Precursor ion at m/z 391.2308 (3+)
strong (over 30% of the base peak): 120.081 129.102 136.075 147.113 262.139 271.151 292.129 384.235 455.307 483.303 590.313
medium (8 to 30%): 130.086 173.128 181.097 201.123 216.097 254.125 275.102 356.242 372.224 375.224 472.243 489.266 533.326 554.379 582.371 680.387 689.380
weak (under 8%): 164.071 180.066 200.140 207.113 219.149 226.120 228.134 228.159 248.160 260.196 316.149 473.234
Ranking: {"NRLVVTNLDK": "99%"}
Chemical formula: C50H90N16O16 | Monoisotopic mass: 1170.6721 Da | Precursor error: -1.3 ppm | Intensity explained: 71%
Peak annotations:
- y1-H2O, 129.10
- y1-NH3, 130.09
- y1, 147.11
- int(VT-CO), 173.13
- int(NL-CO), 200.14
- int(VT), 201.12
- int(TN), 216.10
- int(NL), 228.13
- b2-NH3, 254.13
- y2, 262.14
- b2, 271.15
- a3, 356.24
- y3, 375.22
- b3, 384.24
- a4, 455.31
- y4-NH3, 472.24
- b4, 483.30
- y4, 489.27
- a5, 554.38
- b5, 582.37
- y5, 590.31
- y6, 689.38

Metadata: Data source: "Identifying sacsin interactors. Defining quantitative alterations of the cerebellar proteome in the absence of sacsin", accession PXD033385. Species listed for the study: Homo sapiens and Mus musculus. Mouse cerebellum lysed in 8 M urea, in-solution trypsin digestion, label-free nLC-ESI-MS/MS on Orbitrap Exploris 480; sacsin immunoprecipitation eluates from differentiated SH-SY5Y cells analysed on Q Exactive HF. The sample: strain: C57BL/6; material: cerebellum; genotype: wild type; extract: whole tissue lysate (8 M urea); method: Orbitrap Exploris 480. The peptides result from digestion with trypsin. Precursor fragmentation: HCD.